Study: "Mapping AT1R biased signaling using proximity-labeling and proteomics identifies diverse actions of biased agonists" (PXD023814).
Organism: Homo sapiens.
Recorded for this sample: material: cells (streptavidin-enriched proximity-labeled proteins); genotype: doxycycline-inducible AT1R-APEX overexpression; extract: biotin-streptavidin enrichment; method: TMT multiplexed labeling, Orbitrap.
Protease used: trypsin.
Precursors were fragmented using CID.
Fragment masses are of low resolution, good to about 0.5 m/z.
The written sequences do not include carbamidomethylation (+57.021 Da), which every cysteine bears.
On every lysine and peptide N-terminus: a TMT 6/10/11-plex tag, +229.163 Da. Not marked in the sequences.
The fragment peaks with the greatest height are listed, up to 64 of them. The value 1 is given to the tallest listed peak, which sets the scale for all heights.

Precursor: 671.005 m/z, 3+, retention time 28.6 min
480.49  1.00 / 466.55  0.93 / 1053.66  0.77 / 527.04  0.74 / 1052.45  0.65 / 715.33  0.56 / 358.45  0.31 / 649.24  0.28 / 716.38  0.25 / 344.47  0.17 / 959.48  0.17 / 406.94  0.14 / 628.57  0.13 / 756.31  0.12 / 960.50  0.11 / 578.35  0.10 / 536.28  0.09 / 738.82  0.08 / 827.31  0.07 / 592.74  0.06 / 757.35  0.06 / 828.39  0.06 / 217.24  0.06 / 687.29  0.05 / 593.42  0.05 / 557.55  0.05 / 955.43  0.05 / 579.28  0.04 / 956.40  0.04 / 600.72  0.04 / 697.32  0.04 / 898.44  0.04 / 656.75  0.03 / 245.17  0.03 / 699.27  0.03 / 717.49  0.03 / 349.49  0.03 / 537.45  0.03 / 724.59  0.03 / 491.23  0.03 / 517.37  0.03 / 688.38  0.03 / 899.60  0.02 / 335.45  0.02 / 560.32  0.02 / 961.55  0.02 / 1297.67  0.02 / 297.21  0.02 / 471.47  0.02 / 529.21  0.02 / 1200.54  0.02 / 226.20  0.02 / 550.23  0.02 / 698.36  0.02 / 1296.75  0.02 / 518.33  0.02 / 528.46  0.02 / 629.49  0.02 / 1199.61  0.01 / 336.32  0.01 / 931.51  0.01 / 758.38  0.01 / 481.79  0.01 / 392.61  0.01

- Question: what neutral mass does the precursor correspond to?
  The m/z less the proton mass (1.00728), all multiplied by 3, is 2009.993 Da.

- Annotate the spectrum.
  y4: 536.28
y5: 699.27
y6: 756.31
y7: 827.31
y8: 898.44
y9: 955.43
y10: 1052.45
y10++: 527.04
y11: 1199.61
y11++: 600.72
y12++: 649.24
b2: 491.23
b3: 578.35
b4: 715.33
b4++: 358.45
b5++: 406.94
b6: 959.48
b6++: 480.49
b8++: 557.55
b9++: 592.74
b10++: 628.57
b11++: 656.75
b3-H2O: 560.32
b4-H2O: 697.32
a4: 687.29
y4 iso1: 537.45
b3 iso1: 579.28
b4-H2O iso1: 698.36
b4 iso1: 716.38
y6 iso1: 757.35
y8 iso1: 899.60
b6 iso1: 960.50

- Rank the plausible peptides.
  FNSHPFPGAAGYPTYR (99%)

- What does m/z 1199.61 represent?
  It is y11 at m/z 1199.61: the last 11 residues (FPGAAGYPTYR), charge 1+.

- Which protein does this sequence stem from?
  Kin of IRRE-like protein 1 (KIRREL1, Q96J84), residues 690 to 705.